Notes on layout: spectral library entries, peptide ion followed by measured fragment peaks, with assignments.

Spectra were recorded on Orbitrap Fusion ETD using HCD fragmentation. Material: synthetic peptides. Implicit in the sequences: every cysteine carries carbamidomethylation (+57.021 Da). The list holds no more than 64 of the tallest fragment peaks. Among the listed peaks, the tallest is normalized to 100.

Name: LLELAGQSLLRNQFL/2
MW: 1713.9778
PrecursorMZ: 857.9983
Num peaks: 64
110.071 4
120.081 25 immonium F
129.102 4
136.075 11
157.133 3 int. LA-CO
178.214 13
185.128 9 int. LA
197.127 5
199.180 57 a2
201.123 4 int. SL
211.142 9
215.138 11 int. LE-CO
226.119 3
227.175 68 b2
242.149 5 int. LAG
243.110 7 int. NQ
243.133 22 int. LE
268.166 8
279.169 10 y2
298.213 4
314.170 12 int. ELA
356.217 75 b3
382.234 4
399.261 5
427.254 23 int. LELA
441.309 4 a4
469.302 13 b4
512.340 9 a5
540.336 12 b5
605.837 3
615.333 5 y11-NH3^2
655.386 4
660.343 8 y5-NH3
663.403 5
677.372 38 y5
718.908 11 b13^2
783.934 4 b14-NH3^2
790.453 30 y6
794.439 16 b8-H2O
812.446 4 b8
840.462 4
848.950 8
897.491 4
903.540 16 y7
968.532 9
973.538 4 y8-NH3
976.493 3
990.574 46 y8
1027.518 3
1059.573 4
1077.605 5
1101.598 9 y9-NH3
1115.598 3
1118.626 17 y9
1158.635 15 y10-NH3
1175.650 100 y10
1194.724 19 b11
1228.647 4
1229.664 5 y11-NH3
1246.689 71 y11
1308.764 5 b12
1359.776 23 y12
1436.813 5 b13
1488.818 17 y13
Confidence: 99%

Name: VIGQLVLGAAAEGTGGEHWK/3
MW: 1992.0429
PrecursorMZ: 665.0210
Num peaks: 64
102.055 9 immonium E
110.071 36 immonium H
120.081 56
129.102 29 y1-H2O
130.086 16 y1-NH3
131.118 16
136.075 43
141.102 19
147.113 30 y1
147.422 8
169.097 20
171.113 9
173.129 8
178.222 15
183.149 16
185.128 8
185.165 100 a2
186.087 20
199.180 15
201.124 9
211.144 9
213.159 45 b2
217.134 15
225.124 19
226.119 9
227.175 8
242.150 79 int. LGA
253.094 17
299.171 38 int. IGQ
333.191 8 y2
341.220 33 int. QLV
398.240 17 b4
412.255 7 int. IGQL
470.248 9 y3
552.268 8
559.776 8
635.794 15 y13^2
637.290 15
641.657 26
656.323 30 y5
692.333 16 y14^2
713.339 9 y6
717.387 23
741.869 9 y15^2
742.377 10 y15^2 iso1
746.377 17
813.391 7
834.894 7
835.393 19
871.405 37 y8
875.420 34
877.936 22
890.948 22 y18^2
891.445 27 y18^2 iso1
913.454 28
988.500 39
1000.441 29 y9
1005.479 9
1071.482 19 y10
1087.568 54
1088.551 46
1142.522 19 y11
1270.571 25 y13
1383.663 16 y14
Confidence: 99%

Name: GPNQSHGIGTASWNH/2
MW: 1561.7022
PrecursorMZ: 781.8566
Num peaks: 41
110.071 68 immonium H
119.284 5
127.085 6 a2
137.292 6
155.080 6 b2
156.064 5
156.077 100 y1
159.089 7 immonium W
178.220 31
226.116 10
252.107 8 y2-H2O
253.090 6 y2-NH3
270.118 38 y2
286.148 11
287.104 11
316.921 7
344.124 30
397.174 7 b4
456.199 11 y3
540.249 8 y10^2
543.225 7 y4
639.292 8 y12-NH3^2
678.291 13 b7
755.312 9 y7-NH3
759.341 12
761.122 8
764.344 13
772.327 29 y7
772.842 26 precursor-H2O^2
773.350 48 precursor-NH3^2
773.840 33 precursor-NH3^2 iso1
791.370 25 b8
942.433 33 y9
1021.457 8
1079.496 10 y10
1080.486 8 y10 iso1
1149.534 29
1166.517 13 y11
1293.567 8 b13
1407.632 26 b14
1408.624 28 y13
Confidence: 99%